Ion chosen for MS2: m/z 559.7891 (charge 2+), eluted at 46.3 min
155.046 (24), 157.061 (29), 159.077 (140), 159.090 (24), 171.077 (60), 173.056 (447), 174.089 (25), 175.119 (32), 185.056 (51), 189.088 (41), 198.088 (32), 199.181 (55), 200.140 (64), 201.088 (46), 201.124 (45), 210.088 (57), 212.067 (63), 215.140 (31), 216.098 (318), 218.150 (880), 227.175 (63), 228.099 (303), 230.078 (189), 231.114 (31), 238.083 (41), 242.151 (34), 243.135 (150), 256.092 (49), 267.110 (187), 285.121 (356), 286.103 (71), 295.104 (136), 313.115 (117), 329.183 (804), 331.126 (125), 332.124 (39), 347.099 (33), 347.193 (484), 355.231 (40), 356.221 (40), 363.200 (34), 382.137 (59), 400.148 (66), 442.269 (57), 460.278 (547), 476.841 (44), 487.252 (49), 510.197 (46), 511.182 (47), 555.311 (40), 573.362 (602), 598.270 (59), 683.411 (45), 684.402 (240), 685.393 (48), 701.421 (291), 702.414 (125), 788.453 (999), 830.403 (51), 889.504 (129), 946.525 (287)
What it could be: {"GDGTSQLLEAK": "very high, 99%"}
Modified residues: none | Theoretical neutral mass: 1117.5615 Da | Error: +1.9 ppm | Intensity explained: 76% | Cleavages seen: 8 of 10 | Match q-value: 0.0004 | Protein match: CENP-V/GFA domain-containing protein (THAPSDRAFT_4783, B8C0A2) | Location: 42-52 | Precursor neutral mass: 1117.564 Da
Identified fragments:
155.046 24 b2-H2O
157.061 29 ?
159.077 140 internal GT
159.090 24 ?
171.077 60 internal TS-H2O
173.056 447 b2
174.089 25 ?
175.119 32 ?
185.056 51 ?
189.088 41 internal TS
198.088 32 internal SQ-H2O
199.181 55 internal LL-CO
200.140 64 y2-H2O
201.088 46 internal EA
201.124 45 y2-NH3
210.088 57 ?
212.067 63 b3-H2O
215.140 31 internal LE-CO
216.098 318 internal SQ
218.150 880 y2
227.175 63 internal LL
228.099 303 ?
230.078 189 b3
231.114 31 ?
238.083 41 ?
242.151 34 internal QL
243.135 150 internal LE
256.092 49 ?
267.110 187 ?
285.121 356 ?
286.103 71 ?
295.104 136 ?
313.115 117 b4-H2O
329.183 804 y3-H2O
331.126 125 b4
332.124 39 ?
347.099 33 ?
347.193 484 y3
355.231 40 ?
356.221 40 internal LLE
363.200 34 ?
382.137 59 ?
400.148 66 b5-H2O
442.269 57 y4-H2O
460.278 547 y4
476.841 44 ?
487.252 49 ?
510.197 46 ?
511.182 47 ?
555.311 40 ?
573.362 602 y5
598.270 59 ?
683.411 45 y6-H2O
684.402 240 ?
685.393 48 ?
701.421 291 y6
702.414 125 ?
788.453 999 y7
830.403 51 ?
889.504 129 y8
946.525 287 y9

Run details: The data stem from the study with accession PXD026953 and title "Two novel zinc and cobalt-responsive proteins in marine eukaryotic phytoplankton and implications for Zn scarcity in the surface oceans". The sample: organism: Thalassiosira pseudonana; strain: CCMP1335; material: whole cells; treatment: cobalt added (no zinc); time: log phase; medium: EDTA-buffered trace metal seawater medium. Proteins were subjected to digestion with trypsin. MS used: Q Exactive.